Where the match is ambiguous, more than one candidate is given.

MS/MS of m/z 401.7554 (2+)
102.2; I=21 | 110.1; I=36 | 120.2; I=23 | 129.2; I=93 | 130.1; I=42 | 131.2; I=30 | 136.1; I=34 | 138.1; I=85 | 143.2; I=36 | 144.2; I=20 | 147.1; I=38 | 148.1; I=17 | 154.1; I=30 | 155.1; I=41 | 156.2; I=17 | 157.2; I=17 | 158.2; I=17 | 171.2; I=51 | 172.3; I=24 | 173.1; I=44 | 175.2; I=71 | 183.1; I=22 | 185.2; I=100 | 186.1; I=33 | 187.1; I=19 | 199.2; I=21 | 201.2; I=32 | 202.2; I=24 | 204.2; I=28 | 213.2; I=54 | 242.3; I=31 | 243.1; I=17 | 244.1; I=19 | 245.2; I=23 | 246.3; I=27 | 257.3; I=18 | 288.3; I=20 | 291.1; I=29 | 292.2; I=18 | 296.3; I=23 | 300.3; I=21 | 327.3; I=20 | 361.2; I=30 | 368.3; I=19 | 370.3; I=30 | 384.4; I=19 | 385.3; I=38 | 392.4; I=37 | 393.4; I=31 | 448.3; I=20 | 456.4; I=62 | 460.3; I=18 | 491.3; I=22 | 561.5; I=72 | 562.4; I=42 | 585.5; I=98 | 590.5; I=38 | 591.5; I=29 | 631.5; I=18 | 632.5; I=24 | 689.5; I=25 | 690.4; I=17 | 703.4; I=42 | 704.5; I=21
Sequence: VIVVTSGK
Probability correct: 99%
PTMs: none | Calculated monoisotopic mass: 801.4960 Da | Bond coverage: 7 of 7 | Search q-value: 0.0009 | Protein: Septum site-determining protein MinD (DR_0752, Q9RWB7) | Position in protein: 13-20 | Neutral mass: 801.496 Da
Interpreted peaks: y1-H2O 129.2, y1 147.1, a2 185.2, y2 204.2, b2 213.2, y5(2+) 246.3, y3 291.1, y4 392.4, y5 491.3, y6 590.5, y7 703.4, y7 13C 704.5

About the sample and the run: Enzyme used for proteolysis: trypsin. Fragmentation was done with HCD. Fragment tolerance: 0.5 m/z.